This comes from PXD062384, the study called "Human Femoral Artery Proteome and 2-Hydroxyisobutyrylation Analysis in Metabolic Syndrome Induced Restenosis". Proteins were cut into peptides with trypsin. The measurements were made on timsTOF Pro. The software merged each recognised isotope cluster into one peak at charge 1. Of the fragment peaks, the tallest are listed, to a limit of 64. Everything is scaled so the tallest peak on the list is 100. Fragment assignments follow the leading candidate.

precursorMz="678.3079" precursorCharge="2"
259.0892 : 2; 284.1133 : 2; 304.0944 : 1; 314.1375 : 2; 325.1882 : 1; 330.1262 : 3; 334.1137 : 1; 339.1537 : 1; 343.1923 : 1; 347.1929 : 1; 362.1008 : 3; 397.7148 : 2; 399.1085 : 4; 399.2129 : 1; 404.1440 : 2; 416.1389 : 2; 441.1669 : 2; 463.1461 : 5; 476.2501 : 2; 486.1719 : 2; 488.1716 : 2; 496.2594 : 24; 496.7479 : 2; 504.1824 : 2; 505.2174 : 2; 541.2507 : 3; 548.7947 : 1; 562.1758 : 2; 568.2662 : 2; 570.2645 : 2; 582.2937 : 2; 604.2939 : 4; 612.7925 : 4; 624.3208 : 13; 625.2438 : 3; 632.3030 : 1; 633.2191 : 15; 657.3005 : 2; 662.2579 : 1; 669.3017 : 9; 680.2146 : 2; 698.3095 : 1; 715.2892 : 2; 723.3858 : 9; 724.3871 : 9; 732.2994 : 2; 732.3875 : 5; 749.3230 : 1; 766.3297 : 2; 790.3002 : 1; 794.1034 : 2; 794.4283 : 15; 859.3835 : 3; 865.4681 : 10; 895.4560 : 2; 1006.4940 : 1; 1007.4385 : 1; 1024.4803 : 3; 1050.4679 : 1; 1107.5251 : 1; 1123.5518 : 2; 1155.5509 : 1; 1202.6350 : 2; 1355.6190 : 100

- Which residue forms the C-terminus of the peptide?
  Residue: arginine (R).

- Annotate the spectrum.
  325.1882 = int VQP; 362.1008 = b3; 397.7148 = y7++; 399.2129 = y3; 496.2594 = y4; 562.1758 = b5; 624.3208 = y5; 633.2191 = b6; 669.3017 = precursor-H2O++; 723.3858 = y6; 732.2994 = b7; 794.4283 = y7; 865.4681 = y8; 1123.5518 = y10

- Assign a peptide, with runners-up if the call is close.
    CEEEAAVQPHSR: highly likely, 90%

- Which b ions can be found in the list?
  b3, b5, b6 and b7.

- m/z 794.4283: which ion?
  m/z 794.4283: y7, the last 7 residues (AVQPHSR), charge 1+.